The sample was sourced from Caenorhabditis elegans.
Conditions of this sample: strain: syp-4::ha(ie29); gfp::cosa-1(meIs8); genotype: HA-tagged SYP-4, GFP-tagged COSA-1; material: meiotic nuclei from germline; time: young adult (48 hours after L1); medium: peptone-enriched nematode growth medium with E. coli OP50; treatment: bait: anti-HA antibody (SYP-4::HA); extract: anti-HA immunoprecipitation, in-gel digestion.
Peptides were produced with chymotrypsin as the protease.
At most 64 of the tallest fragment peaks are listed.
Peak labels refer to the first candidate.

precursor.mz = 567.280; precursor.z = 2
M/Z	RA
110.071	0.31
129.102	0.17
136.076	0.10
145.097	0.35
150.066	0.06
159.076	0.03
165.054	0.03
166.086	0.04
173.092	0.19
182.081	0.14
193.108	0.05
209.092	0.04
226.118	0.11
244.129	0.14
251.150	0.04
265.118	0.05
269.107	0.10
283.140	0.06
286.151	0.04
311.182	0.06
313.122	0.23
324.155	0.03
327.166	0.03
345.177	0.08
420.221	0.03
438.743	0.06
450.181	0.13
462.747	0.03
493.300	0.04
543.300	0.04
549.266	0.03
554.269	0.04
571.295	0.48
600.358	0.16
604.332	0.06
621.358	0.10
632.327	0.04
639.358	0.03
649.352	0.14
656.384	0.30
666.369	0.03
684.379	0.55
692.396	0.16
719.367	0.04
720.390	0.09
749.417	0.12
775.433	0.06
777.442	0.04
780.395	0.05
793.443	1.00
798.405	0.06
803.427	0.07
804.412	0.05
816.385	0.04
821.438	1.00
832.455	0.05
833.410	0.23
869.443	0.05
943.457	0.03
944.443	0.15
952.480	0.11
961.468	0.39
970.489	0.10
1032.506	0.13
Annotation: 182.081 = y1 +Y; 313.122 = y2 +M; 450.181 = y3 +H; 719.367 = y5 +RI; 833.410 = y6 +N; 961.468 = y7 +Q; 1032.506 = y8 +A; 173.092 = b2 +TA; 571.295 = b5 +QNR; 286.151 = b5++; 684.379 = b6 +I; 821.438 = b7 +H; 952.480 = b8 +M; 816.385 = y6-NH3; 944.443 = y7-NH3; 283.140 = b3-H2O; 554.269 = b5-NH3; 666.369 = b6-H2O; 803.427 = b7-H2O; 804.412 = b7-NH3; 145.097 = a2; 543.300 = a5; 656.384 = a6; 793.443 = a7; 251.150 = IH internal; 269.107 = HM internal; 110.071 = H immonium; 136.076 = Y immonium
ID: TAQNRIHMY
Confidence in the match: almost certain
Molecular formula: C48H76N16O14S; Calculated monoisotopic mass: 1132.5448 Da; Intensity explained: 72%; Bonds covered: 8 of 8; Order not shown by the fragments: none